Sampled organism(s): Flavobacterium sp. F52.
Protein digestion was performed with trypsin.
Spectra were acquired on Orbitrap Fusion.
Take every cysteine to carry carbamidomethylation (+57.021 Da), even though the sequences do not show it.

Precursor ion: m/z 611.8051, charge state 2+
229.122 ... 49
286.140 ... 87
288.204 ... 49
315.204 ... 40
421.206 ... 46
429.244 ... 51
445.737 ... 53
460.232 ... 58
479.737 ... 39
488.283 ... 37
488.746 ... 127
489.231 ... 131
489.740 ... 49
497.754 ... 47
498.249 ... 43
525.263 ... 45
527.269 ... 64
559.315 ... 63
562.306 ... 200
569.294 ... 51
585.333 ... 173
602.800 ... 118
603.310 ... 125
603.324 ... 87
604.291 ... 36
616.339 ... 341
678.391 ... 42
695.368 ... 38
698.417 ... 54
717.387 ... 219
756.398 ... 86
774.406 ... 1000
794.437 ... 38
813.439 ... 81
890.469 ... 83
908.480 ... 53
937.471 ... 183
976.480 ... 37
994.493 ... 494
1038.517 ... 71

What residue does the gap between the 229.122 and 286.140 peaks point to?
Gap: 57.018 | Match: glycine (G) | Residue mass: 57.021

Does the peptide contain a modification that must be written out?
None to report.

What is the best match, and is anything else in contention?
1) DIGYGTGAEAIR | 0.98

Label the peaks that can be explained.
229.12 b2+, 286.14 b3+, 288.20 y2+, 460.23 y9-H2O++, 488.28 y4+, 488.75 y10-H2O++, 489.23 y10-NH3++, 497.75 y10++, 559.32 y5+, 602.80 precursor-H2O++, 616.34 y6+, 717.39 y7+, 756.40 y8-H2O+, 774.41 y8+, 937.47 y9+, 976.48 y10-H2O+, 994.49 y10+

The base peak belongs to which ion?
At m/z 774.406: y8+, corresponding to the last 8 residues (GTGAEAIR), charge 1+.

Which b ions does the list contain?
b2 and b3.

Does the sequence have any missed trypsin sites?
No site was missed.